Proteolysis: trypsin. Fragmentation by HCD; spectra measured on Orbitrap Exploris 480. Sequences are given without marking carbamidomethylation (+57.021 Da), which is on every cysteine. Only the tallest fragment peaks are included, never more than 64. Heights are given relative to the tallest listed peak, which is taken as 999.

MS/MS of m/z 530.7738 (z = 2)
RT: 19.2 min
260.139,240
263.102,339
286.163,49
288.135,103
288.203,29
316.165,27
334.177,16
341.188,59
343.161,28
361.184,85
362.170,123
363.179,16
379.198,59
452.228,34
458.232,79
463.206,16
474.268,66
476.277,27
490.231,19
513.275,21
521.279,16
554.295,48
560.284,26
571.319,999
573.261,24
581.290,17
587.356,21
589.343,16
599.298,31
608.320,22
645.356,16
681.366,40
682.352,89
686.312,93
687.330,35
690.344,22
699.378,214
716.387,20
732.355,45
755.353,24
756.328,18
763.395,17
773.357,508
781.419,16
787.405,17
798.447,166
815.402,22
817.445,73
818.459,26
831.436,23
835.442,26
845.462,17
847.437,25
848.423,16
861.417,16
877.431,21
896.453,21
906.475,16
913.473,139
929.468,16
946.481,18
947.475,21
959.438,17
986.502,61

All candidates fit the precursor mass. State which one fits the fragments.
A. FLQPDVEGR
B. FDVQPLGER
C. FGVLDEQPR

Result: B, FDVQPLGER. Matched b and y ions: 2 for A, 10 for B and 2 for C.

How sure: 0.99
Peaks accounted for: b2 = 263.102, y5++ = 286.163, a3 = 334.177, y6-H2O++ = 341.188, internal DVQ = 343.161, y3 = 361.184, b3 = 362.170, y4 = 474.268, b4 = 490.231, y5-NH3 = 554.295, y5 = 571.319, y6-H2O = 681.366, b6-H2O = 682.352, y6 = 699.378, y7-NH3 = 781.419, y7 = 798.447, y8-NH3 = 896.453, y8 = 913.473